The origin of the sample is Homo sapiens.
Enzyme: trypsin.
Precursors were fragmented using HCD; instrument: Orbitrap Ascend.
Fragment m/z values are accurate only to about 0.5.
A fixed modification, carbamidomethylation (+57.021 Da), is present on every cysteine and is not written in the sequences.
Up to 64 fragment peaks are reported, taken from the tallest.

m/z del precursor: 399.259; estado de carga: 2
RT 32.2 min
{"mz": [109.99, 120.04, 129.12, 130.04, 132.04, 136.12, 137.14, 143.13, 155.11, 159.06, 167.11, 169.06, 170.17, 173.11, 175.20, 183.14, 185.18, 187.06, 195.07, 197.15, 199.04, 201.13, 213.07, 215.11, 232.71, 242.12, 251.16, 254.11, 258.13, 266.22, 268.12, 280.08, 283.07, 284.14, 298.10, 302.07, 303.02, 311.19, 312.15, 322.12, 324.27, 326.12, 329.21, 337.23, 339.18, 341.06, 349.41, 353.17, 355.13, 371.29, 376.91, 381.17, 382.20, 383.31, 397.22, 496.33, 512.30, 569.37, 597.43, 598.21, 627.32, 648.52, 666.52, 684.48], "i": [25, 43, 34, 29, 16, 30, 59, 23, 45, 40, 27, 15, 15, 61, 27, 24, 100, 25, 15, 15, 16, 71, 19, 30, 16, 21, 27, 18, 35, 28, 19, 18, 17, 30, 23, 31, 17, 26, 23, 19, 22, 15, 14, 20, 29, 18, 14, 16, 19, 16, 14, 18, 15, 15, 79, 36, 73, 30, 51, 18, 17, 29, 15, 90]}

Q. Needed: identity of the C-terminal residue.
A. Residue: arginine (R).

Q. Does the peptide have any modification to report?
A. Yes. Modification(s): a heavy SILAC label on R7.

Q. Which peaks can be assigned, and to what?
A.
- 185.18: y1
- 284.14: y2
- 397.22: y3
- 496.33: y4
- 597.43: y5
- 684.48: y6
- 201.13: b2
- 302.07: b3
- 167.11: y1-H2O
- 266.22: y2-H2O
- 183.14: b2-H2O
- 173.11: a2

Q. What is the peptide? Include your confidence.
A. LSTVLVR(+10.01)
How sure: 0.99
Other possibilities: nothing close

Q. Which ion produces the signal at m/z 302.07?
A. The peak at m/z 302.07 comes from b3, that is, the first 3 residues (LST), charge 1+.